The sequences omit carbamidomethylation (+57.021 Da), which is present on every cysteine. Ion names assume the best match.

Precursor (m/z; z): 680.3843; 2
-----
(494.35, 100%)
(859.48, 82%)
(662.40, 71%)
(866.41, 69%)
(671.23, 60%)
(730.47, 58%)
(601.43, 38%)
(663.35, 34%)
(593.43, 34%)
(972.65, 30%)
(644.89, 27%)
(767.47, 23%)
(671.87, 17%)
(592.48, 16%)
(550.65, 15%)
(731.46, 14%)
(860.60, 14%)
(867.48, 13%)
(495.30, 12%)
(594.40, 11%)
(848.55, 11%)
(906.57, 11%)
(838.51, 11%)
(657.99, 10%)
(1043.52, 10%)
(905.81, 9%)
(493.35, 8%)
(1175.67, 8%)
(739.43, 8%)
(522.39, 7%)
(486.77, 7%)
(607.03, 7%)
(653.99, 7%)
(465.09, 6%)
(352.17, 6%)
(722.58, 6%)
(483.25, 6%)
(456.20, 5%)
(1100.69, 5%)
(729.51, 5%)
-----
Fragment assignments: y4 (494.35); y5 (593.43); y6 (730.47); y7 (859.48); y8 (972.65); y8^2 (486.77); y9 (1043.52); y9^2 (522.39); y10 (1100.69); y11^2 (601.43); y12^2 (644.89); b8 (767.47); b9 (866.41); b12 (1175.67); y11-H2O^2 (592.48); b6-H2O (483.25); b9-H2O (848.55); a8 (739.43); prec-H2O^2 (671.23); y4 iso1 (495.30); y5 iso1 (594.40); y6 iso1 (731.46); y7 iso1 (860.60); b9 iso1 (867.48)
Best hit: ASTGAIEHVPVIR[+10.0083]
P(correct): 99%
Mods: a heavy SILAC label on R13; Molecular formula: C53[13C]6H100N14[15N]4O18; Intensity explained: 74%; Bonds covered: 10 of 12; Source protein: Putative TrmH family tRNA/rRNA methyltransferase (NWMN_0494, Q9AGT0); Species: Staphylococcus aureus

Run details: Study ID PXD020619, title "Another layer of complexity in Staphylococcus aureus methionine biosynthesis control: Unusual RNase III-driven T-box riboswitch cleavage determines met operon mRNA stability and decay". Material from Staphylococcus aureus subsp. aureus str. Newman was analysed. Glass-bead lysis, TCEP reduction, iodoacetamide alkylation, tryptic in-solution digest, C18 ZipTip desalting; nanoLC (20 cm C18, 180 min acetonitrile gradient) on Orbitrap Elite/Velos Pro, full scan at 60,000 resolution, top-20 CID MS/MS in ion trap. Proteins were cut into peptides with trypsin. Low-resolution MS/MS; allow 0.5 m/z on fragment masses.